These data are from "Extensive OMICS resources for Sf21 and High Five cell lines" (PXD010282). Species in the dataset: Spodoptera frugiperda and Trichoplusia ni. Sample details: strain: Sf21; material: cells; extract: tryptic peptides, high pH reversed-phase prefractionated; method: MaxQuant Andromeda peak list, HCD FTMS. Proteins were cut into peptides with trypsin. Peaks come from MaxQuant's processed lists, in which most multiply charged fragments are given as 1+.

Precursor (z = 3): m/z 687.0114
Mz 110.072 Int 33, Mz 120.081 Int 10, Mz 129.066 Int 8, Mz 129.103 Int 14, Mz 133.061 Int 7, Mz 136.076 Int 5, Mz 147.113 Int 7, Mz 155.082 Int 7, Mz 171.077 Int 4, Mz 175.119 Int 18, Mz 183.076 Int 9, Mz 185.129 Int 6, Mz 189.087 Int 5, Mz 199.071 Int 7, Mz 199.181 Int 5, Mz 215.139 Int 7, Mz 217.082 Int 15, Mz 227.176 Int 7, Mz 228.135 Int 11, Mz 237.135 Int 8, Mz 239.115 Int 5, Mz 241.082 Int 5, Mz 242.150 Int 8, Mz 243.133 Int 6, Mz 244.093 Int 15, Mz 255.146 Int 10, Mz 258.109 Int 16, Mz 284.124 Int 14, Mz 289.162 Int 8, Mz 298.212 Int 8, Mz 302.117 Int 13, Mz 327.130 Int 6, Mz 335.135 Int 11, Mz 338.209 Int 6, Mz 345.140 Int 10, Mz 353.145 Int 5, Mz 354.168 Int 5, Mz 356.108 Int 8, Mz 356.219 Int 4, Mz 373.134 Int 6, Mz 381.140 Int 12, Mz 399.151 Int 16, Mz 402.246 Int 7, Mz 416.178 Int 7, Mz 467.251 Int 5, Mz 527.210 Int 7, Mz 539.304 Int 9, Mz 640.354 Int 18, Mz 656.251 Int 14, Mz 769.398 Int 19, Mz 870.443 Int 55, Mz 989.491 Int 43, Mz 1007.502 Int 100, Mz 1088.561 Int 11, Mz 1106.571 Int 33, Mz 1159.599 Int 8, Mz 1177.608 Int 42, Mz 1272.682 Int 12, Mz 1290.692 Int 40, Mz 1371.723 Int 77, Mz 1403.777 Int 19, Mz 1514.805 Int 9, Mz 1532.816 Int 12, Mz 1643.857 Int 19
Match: [-17.0265]-QATDQEILAVHTETHLNR
How sure: 99%
Modifications: cyclisation to pyroglutamate on the N-terminus; Precursor mass error: -0.3 ppm; Share of listed intensity explained: 79%; Cleavages seen: 16 of 17; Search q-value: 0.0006; Protein: Histone deacetylase 6 isoform X1 (LOC118273545, A0A9R0EZ38); Residues whose order the peaks leave open: Q1-A2
Peak annotations: 1007.50 y_8, 870.44 y_7, 989.49 y_8-18, 1177.61 y_10, 1290.69 y_11, 1106.57 y_9, 110.07 H immonium, 1403.78 y_12, 1643.86 y_14-17, 769.40 y_6, 175.12 y_1, 640.35 y_5, 399.15 b_4, 258.11 int QE, 217.08 int TD, 244.09 int DQ, 284.12 b_3, 656.25 b_6, 1532.82 y_13, 381.14 b_4-18, 1272.68 y_11-18, 228.14 int LN, 1088.56 y_9-18, 345.14 int TDQ, 1514.81 y_13-18, 539.30 y_4, 183.08 b_2, 289.16 y_2, 298.21 int ILA, 237.14 int VH, 1159.60 y_10-18, 416.18 int ATDQ, 215.14 int EI-28, 527.21 b_5, 199.07 int TD-18, 402.25 y_3, 227.18 int IL, 155.08 a_2, 373.13 int DQE, 243.13 int EI, 327.13 int TDQ-18, 185.13 int LA, 338.21 int EIL-18, 239.12 int HT, 189.09 int TD-28, 199.18 int IL-28, 356.22 int EIL